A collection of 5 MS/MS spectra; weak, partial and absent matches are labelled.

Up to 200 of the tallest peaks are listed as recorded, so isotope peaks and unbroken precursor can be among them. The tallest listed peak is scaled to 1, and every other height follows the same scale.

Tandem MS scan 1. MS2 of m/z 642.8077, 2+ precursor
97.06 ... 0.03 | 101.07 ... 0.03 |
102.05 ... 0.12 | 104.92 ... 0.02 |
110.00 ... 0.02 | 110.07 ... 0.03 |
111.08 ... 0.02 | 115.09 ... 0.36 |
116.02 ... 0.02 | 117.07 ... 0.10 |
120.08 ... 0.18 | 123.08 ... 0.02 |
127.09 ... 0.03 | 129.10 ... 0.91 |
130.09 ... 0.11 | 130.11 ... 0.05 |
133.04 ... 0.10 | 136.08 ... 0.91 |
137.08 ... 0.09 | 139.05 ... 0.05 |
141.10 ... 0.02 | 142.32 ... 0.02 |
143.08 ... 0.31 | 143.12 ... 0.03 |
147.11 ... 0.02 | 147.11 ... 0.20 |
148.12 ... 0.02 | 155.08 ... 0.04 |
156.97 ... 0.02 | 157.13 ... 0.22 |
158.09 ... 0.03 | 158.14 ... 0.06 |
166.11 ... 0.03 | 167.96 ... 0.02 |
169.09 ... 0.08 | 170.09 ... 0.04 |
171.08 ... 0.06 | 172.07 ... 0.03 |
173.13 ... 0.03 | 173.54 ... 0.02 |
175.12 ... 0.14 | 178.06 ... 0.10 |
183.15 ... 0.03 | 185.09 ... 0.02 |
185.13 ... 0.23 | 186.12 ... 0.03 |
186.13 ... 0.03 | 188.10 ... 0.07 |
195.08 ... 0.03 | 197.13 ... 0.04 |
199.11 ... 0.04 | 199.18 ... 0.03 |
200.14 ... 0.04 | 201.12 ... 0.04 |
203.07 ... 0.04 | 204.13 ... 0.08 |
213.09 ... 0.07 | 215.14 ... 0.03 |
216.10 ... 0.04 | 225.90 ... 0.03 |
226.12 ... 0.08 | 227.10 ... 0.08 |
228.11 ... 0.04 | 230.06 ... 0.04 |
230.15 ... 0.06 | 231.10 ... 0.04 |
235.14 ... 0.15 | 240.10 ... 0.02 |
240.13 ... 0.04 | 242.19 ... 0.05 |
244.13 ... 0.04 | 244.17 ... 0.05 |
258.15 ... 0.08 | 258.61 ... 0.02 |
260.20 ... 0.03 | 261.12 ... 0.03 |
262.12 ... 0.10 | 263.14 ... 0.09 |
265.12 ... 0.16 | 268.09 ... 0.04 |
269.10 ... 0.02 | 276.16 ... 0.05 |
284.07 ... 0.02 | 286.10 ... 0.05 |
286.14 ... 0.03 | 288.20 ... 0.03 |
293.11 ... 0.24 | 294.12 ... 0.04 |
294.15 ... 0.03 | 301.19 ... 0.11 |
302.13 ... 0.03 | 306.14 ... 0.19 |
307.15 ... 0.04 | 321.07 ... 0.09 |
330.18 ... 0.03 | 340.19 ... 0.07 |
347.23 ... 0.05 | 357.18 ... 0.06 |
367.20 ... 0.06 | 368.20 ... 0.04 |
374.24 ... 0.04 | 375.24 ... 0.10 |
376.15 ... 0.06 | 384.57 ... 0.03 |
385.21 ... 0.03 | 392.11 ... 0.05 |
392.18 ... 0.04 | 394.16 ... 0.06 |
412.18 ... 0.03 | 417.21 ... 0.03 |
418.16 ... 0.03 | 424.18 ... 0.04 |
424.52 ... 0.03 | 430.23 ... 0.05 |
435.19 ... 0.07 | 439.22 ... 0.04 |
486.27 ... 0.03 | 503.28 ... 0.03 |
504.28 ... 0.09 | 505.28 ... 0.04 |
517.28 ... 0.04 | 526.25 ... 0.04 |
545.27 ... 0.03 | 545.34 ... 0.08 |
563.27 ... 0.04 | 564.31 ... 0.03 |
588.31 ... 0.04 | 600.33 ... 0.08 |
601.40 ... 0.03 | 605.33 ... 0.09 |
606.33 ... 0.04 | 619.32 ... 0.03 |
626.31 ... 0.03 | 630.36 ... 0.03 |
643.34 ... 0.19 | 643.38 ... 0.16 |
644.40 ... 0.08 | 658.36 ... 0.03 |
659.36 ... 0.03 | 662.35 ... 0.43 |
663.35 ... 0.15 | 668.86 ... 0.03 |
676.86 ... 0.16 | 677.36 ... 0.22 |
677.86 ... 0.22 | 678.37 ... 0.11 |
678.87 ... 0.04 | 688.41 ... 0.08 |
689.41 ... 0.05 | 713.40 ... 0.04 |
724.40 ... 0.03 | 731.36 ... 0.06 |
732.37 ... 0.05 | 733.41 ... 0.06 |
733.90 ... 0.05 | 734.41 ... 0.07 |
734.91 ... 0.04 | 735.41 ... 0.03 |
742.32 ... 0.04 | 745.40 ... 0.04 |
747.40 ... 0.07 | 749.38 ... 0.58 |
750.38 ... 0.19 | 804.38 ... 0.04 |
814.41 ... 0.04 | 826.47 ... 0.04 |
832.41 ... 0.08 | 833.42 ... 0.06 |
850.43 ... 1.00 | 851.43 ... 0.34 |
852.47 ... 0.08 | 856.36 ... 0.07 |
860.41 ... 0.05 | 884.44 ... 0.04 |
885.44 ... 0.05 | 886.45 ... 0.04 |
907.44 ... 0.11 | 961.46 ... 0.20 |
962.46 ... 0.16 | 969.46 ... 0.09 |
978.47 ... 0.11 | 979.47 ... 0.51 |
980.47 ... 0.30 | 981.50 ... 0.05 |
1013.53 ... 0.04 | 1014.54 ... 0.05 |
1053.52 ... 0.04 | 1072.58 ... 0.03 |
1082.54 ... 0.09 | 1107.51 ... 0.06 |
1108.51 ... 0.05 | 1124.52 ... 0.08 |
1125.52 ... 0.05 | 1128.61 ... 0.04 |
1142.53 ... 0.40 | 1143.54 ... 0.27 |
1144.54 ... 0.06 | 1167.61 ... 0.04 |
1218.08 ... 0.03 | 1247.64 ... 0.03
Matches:
  (+42.01)-VYETSGTESLR selected as M+1 - probable
Fragment matches: E immonium = 102.05, Y immonium = 136.08, Y immonium M+1 = 137.08, y(1)-NH3 = 158.09, y(1) = 175.12, y(2) = 288.20, y(3) = 375.24, internal-YET-H2O = 376.15, internal-YET = 394.16, y(4)-H2O = 486.27, y(4) = 504.28, y(4) M+1 = 505.28, y(5) = 605.33, y(5) M+1 = 606.33, y(6) = 662.35, y(6) M+1 = 663.35, y(7)-H2O = 731.36, y(7)-H2O M+1 = 732.37, y(7) = 749.38, y(7) M+1 = 750.38, y(8)-H2O = 832.41, y(8)-H2O M+1 = 833.42, y(8) = 850.43, y(8) M+1 = 851.43, y(9)-H2O = 961.46, y(9)-H2O M+1 = 962.46, y(9) = 979.47, y(9) M+1 = 980.47, y(10)-H2O = 1124.52, y(10)-H2O M+1 = 1125.52, y(10) = 1142.53, y(10) M+1 = 1143.54, y(10) M+2 = 1144.54

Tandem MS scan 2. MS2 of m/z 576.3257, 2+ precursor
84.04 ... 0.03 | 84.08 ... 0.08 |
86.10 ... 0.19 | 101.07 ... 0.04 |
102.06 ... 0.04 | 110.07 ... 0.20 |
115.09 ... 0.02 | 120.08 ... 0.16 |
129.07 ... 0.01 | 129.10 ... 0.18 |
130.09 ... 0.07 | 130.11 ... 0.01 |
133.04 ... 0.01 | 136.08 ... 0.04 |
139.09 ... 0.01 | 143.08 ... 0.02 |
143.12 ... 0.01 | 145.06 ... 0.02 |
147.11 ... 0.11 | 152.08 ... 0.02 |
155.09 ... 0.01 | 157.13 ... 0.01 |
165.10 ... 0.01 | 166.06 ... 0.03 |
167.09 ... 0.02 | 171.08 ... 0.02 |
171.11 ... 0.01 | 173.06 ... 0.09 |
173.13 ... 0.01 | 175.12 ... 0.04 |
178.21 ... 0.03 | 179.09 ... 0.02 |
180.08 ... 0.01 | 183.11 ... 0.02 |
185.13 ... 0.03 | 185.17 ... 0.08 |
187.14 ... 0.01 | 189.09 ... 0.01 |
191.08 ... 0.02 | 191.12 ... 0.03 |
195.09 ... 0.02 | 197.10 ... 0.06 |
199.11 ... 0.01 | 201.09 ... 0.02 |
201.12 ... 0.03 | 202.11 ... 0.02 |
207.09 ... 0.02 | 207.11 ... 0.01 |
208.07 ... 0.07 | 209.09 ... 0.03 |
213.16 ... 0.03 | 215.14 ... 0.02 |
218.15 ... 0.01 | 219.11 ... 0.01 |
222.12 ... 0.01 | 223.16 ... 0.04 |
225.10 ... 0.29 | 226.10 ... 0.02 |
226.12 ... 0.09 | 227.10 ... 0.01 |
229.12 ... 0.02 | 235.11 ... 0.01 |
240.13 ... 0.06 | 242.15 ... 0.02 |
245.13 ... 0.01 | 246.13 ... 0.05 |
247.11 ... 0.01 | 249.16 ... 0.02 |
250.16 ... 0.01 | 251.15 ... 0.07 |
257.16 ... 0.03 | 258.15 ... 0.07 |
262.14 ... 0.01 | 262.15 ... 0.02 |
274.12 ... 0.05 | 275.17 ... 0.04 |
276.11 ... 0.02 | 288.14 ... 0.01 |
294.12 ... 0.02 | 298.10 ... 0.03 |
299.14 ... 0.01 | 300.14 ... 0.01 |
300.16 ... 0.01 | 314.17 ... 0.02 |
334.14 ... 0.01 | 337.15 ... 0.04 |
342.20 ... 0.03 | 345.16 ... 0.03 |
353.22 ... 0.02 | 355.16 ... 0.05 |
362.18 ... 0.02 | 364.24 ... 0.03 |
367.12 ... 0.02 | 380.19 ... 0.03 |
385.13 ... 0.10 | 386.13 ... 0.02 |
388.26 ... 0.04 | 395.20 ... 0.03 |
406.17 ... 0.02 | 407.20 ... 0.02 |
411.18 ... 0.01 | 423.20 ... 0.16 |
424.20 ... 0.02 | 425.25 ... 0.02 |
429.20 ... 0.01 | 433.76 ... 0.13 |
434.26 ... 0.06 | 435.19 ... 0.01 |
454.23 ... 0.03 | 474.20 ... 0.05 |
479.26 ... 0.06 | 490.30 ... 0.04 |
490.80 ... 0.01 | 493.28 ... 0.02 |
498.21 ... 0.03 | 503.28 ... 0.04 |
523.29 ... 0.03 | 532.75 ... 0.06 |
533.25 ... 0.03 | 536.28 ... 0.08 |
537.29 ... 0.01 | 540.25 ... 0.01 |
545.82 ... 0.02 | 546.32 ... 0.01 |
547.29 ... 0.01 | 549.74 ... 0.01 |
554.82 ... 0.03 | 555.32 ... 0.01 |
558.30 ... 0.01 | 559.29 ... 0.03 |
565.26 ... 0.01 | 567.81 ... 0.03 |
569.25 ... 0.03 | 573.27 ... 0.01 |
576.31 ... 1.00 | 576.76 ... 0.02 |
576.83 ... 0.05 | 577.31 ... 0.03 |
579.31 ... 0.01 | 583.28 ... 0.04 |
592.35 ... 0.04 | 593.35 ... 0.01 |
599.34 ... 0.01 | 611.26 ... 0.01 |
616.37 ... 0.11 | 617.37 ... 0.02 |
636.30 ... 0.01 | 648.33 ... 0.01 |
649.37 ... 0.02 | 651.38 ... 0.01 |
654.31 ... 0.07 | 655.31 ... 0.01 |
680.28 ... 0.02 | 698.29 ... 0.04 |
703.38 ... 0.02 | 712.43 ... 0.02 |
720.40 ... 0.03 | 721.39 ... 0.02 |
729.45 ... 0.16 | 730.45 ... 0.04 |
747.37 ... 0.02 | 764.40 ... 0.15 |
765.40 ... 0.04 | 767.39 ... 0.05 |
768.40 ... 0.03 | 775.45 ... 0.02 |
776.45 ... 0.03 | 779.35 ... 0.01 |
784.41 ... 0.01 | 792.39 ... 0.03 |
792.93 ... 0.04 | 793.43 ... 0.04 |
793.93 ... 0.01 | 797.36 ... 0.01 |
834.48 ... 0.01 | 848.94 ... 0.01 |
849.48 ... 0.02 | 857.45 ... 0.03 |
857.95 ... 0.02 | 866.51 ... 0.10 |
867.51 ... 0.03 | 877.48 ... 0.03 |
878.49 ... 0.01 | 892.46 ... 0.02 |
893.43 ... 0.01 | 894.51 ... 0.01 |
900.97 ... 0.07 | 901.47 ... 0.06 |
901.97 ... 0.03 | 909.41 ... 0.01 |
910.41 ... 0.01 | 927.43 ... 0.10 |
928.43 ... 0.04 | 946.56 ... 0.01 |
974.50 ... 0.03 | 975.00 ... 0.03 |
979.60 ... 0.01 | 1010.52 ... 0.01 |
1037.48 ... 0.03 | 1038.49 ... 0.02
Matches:
  (+42.01)-EIHILDLQK selected as M+1 - secure
Fragment matches: E-H2O immonium = 84.04, K-NH3 immonium = 84.08, L/I immonium = 86.10, Q immonium = 101.07, E immonium = 102.06, H immonium = 110.07, y(1)-H2O = 129.10, y(1)-NH3 = 130.09, y(1)-H2O M+1 = 130.11, y(1) = 147.11, y(2)-H2O = 257.16, y(2)-NH3 = 258.15, y(2) = 275.17, internal-ILD = 342.20, internal-IHI = 364.24, y(3) = 388.26, y(7)-NH3(2+) = 425.25, y(7)(2+) = 433.76, y(7)(2+) M+1 = 434.26, internal-HILD = 479.26, y(8)(2+) = 490.30, y(8)(2+) M+1 = 490.80, y(4) = 503.28, y(5)-NH3 = 599.34, y(5) = 616.37, y(5) M+1 = 617.37, y(6)-NH3 = 712.43, y(6) = 729.45, y(6) M+1 = 730.45, y(7)-NH3 = 849.48, y(7) = 866.51, y(7) M+1 = 867.51, y(8) = 979.60

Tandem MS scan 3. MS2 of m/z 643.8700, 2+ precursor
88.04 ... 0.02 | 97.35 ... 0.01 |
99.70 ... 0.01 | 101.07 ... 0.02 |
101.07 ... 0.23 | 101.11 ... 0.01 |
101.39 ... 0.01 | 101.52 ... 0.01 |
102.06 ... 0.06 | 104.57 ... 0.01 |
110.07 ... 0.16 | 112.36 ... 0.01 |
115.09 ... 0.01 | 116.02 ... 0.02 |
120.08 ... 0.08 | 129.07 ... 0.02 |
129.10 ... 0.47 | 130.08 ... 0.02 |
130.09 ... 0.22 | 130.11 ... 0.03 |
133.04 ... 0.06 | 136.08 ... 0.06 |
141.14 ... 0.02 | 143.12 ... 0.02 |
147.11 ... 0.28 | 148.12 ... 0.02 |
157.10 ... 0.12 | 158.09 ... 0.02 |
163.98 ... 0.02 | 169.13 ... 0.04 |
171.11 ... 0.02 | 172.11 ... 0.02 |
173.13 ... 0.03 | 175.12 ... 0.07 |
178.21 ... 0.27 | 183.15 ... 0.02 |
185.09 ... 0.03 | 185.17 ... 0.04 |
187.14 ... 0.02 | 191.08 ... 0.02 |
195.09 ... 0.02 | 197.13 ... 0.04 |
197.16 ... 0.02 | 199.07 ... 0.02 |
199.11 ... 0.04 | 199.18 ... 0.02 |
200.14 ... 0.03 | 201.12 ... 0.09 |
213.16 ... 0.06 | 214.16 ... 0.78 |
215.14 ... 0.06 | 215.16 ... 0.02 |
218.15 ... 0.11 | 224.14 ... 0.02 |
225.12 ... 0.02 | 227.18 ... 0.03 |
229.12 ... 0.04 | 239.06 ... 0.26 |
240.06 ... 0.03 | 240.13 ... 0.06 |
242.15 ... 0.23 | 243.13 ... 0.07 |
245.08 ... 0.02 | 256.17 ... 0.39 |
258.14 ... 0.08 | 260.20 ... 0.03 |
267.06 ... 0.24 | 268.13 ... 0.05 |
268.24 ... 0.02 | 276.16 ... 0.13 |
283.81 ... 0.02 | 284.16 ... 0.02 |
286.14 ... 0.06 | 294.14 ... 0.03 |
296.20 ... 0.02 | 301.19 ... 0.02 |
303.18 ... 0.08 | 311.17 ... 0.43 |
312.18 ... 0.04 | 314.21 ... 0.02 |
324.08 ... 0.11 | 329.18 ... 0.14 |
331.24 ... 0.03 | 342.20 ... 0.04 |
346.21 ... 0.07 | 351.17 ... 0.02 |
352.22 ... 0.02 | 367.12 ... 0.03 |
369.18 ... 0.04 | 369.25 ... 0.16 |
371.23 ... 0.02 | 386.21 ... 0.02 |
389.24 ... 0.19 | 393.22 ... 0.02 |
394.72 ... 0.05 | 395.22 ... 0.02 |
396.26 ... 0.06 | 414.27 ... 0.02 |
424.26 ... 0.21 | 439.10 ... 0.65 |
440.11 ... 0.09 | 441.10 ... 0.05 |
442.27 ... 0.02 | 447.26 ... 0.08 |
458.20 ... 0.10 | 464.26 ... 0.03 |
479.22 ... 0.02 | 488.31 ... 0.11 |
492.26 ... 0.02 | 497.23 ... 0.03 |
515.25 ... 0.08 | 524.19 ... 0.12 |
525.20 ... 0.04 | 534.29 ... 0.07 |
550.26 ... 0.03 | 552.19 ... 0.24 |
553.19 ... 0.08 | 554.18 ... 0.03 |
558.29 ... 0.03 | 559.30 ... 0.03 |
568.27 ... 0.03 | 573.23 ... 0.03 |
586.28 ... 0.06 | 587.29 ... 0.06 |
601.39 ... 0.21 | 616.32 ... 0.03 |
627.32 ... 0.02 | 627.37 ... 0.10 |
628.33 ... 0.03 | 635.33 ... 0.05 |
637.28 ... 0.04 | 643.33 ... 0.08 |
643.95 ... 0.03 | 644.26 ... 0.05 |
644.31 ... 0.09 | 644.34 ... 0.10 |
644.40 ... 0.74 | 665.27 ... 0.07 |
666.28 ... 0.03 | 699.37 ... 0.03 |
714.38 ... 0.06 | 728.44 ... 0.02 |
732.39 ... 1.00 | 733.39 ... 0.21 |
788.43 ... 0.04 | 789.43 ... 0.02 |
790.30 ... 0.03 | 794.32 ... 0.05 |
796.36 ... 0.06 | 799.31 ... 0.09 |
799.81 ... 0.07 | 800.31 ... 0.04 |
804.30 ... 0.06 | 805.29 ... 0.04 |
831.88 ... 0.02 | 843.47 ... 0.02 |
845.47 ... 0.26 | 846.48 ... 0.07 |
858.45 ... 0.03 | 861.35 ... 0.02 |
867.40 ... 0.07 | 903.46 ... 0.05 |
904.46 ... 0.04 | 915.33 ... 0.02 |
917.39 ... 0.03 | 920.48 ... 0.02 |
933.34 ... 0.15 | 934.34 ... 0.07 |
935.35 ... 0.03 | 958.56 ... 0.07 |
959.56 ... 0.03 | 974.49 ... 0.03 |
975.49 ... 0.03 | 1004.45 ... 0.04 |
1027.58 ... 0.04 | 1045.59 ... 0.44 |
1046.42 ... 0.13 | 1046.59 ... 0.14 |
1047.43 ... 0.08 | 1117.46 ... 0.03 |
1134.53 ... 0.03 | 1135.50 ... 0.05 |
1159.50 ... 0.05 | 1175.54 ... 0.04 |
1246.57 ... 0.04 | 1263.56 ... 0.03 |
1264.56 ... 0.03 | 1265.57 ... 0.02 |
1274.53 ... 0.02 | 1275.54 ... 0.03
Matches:
  LQSLNKN(+0.98)VEIK - uncertain
  LQSLN(+0.98)KNVEIK - uncertain
Fragment matches, taking the likeliest candidate: Q immonium = 101.07, K immonium = 101.11, E immonium = 102.06, y(1)-H2O = 129.10, y(1)-NH3 = 130.09, y(1)-H2O M+1 = 130.11, y(1) = 147.11, y(1) M+1 = 148.12, a(2) = 214.16, a(2) M+1 = 215.16, b(2)-H2O = 224.14, b(2)-NH3 = 225.12, b(2) = 242.15, y(2) = 260.20, a(3) = 301.19, b(3)-H2O = 311.17, b(3)-H2O M+1 = 312.18, b(3) = 329.18, internal-VEI = 342.20, y(3)-H2O = 371.23, y(3) = 389.24, a(4) = 414.27, b(4)-H2O = 424.26, b(4) = 442.27, y(4) = 488.31, y(7) = 845.47, y(7) M+1 = 846.48, y(8) = 958.56, y(8) M+1 = 959.56, y(9) = 1045.59, y(9) M+1 = 1046.59

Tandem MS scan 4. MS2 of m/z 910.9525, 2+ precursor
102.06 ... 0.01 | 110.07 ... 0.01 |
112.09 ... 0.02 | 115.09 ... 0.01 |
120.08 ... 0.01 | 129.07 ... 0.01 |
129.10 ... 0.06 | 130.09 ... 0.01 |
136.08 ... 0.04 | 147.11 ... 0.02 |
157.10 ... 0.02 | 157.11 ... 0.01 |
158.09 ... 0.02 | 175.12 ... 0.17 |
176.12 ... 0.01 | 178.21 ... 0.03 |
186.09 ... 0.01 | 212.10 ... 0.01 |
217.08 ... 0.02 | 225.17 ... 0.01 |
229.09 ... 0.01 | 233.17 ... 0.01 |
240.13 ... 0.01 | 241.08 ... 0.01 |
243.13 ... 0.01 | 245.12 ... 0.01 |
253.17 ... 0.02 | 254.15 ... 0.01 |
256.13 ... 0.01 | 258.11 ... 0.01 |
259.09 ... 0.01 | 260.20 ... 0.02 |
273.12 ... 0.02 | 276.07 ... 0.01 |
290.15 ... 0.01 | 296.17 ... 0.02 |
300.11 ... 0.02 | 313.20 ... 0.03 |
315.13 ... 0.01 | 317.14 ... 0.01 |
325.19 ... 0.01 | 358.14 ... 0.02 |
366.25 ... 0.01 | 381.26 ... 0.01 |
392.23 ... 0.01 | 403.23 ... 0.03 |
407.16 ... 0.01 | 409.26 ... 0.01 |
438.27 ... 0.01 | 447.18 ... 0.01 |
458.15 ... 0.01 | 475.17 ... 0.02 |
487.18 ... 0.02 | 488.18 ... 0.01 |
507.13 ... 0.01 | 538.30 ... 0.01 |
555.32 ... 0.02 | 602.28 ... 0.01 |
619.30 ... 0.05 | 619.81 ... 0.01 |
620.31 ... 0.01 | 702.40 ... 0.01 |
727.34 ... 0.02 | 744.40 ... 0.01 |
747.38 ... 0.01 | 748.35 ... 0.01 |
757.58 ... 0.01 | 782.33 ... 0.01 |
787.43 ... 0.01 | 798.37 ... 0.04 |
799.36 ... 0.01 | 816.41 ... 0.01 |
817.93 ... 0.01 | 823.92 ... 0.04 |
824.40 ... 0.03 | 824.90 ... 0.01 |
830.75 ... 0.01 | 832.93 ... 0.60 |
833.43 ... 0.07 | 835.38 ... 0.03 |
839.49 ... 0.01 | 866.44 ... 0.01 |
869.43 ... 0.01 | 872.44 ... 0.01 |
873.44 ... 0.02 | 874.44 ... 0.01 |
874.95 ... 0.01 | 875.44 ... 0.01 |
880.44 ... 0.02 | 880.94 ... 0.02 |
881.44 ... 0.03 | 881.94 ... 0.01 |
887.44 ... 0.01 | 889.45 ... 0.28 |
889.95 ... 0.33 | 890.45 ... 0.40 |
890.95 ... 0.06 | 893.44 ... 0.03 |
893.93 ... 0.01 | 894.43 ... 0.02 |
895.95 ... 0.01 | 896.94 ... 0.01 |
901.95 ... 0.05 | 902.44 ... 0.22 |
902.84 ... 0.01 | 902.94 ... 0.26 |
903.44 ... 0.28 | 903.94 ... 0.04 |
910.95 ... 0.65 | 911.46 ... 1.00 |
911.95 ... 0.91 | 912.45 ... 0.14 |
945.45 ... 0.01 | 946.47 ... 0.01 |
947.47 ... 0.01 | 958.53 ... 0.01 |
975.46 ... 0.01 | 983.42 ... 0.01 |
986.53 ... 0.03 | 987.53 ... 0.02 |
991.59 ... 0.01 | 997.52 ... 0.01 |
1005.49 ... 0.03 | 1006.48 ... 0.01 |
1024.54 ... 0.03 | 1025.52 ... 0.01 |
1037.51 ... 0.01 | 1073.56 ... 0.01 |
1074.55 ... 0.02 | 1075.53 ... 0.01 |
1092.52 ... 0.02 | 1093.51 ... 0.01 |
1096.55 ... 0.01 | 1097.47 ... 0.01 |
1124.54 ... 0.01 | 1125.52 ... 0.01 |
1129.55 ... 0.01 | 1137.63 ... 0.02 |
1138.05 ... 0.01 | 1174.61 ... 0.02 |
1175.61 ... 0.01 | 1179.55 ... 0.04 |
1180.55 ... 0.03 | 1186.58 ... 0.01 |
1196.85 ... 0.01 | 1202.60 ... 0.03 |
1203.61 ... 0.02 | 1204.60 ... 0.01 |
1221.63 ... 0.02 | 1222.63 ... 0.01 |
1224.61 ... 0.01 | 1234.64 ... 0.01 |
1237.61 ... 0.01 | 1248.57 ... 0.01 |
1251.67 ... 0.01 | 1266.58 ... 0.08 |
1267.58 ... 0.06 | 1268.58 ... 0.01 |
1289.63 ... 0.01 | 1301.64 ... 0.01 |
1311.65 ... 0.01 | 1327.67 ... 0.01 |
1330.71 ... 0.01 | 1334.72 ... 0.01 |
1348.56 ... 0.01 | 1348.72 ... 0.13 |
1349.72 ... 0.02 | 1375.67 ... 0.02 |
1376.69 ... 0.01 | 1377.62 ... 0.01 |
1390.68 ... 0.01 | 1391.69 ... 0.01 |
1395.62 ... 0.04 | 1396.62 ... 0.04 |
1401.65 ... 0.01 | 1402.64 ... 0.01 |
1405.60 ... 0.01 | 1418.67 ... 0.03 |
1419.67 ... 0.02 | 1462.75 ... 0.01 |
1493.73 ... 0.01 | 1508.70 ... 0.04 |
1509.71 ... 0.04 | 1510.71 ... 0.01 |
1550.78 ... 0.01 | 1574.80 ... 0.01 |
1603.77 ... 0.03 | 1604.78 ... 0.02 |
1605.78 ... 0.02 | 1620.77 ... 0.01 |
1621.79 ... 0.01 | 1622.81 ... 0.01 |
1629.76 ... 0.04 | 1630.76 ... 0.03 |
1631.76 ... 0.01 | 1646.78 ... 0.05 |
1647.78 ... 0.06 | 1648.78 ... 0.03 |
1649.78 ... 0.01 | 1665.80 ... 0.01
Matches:
  (+42.01)-IRIESSSGLSESEIDR selected as M+1 - secure
Fragment matches: E immonium = 102.06, R-NH3 immonium = 112.09, y(1)-H2O = 157.11, y(1)-NH3 = 158.09, y(1) = 175.12, y(1) M+1 = 176.12, y(2)-NH3 = 273.12, y(2) = 290.15, y(3) = 403.23, y(5)-NH3 = 602.28, y(5) = 619.30, y(5) M+1 = 620.31, y(6) = 748.35, y(15)-NH3(2+) = 824.40, y(15)-NH3(2+) M+1 = 824.90, y(7) = 835.38, precursor-NH3(2+) = 901.95, precursor-NH3(2+) M+1 = 902.44, precursor-NH3(2+) M+2 = 902.94, precursor-NH3(2+) M+3 = 903.44, y(9) = 1005.49, y(9) M+1 = 1006.48, y(10) = 1092.52, y(10) M+1 = 1093.51, y(11) = 1179.55, y(11) M+1 = 1180.55, y(12)-H2O = 1248.57, y(12) = 1266.58, y(12) M+1 = 1267.58, y(12) M+2 = 1268.58, y(13)-H2O = 1377.62, y(13) = 1395.62, y(13) M+1 = 1396.62, y(14) = 1508.70, y(14) M+1 = 1509.71, y(14) M+2 = 1510.71, y(15)-NH3 = 1647.78, y(15)-NH3 M+1 = 1648.78, y(15)-NH3 M+2 = 1649.78

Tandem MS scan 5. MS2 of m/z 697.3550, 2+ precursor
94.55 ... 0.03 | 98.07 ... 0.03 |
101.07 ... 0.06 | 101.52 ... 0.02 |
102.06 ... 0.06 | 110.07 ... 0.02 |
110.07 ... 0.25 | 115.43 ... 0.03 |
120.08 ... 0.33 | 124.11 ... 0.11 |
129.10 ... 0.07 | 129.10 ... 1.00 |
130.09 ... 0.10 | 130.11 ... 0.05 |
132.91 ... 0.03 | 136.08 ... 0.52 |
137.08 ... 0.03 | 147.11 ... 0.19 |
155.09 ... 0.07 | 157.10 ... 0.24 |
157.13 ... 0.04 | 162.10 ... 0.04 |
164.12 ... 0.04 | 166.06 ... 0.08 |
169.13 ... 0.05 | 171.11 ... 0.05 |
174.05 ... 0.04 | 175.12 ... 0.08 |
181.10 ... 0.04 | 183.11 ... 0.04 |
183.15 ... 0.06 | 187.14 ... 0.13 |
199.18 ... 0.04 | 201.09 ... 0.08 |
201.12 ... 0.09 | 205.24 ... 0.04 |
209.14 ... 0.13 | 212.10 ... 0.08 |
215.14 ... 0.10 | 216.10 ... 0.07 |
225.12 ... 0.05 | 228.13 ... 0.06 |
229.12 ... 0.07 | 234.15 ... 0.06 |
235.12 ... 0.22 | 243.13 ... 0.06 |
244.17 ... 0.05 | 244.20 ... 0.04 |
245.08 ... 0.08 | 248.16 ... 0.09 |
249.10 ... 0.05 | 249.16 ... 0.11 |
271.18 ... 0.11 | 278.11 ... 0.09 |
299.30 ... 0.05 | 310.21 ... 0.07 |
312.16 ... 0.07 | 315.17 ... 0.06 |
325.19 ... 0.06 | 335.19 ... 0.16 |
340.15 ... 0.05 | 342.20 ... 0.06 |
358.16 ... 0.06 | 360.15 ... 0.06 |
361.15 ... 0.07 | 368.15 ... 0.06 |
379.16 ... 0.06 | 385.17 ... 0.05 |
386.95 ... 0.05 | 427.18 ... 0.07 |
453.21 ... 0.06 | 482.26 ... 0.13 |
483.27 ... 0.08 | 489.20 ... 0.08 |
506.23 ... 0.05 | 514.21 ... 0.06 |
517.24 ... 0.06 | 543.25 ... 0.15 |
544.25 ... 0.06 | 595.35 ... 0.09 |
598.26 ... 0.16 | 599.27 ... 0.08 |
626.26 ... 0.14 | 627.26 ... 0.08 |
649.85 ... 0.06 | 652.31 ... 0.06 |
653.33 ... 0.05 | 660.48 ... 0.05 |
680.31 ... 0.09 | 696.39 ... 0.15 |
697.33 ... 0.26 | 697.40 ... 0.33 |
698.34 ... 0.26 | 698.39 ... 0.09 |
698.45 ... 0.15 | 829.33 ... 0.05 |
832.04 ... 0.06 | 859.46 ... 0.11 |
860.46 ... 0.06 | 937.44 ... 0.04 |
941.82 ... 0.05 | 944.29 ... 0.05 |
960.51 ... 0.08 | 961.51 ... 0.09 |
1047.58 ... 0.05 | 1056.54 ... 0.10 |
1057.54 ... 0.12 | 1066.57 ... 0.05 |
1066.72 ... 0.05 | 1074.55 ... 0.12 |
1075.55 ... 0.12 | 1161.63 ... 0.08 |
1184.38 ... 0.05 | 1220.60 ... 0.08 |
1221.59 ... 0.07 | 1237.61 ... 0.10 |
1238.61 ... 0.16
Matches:
  (+42.01)-IYNTYTLFSTK selected as M+1 - secure
Fragment matches: F immonium = 120.08, y(1)-H2O = 129.10, y(1)-NH3 = 130.09, y(1)-H2O M+1 = 130.11, Y immonium = 136.08, Y immonium M+1 = 137.08, y(1) = 147.11, y(2) = 248.16, y(3) = 335.19, internal-YNT-H2O = 361.15, internal-YNT = 379.16, y(4) = 482.26, y(4) M+1 = 483.27, y(5) = 595.35, y(7) = 859.46, y(7) M+1 = 860.46, y(8) = 960.51, y(8) M+1 = 961.51, y(9)-H2O = 1056.54, y(9)-H2O M+1 = 1057.54, y(9) = 1074.55, y(9) M+1 = 1075.55, y(10)-NH3 = 1220.60, y(10)-NH3 M+1 = 1221.59, y(10) = 1237.61, y(10) M+1 = 1238.61

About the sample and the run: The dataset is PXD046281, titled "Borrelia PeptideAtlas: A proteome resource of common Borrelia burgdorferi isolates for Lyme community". Taxonomy: Borreliella burgdorferi. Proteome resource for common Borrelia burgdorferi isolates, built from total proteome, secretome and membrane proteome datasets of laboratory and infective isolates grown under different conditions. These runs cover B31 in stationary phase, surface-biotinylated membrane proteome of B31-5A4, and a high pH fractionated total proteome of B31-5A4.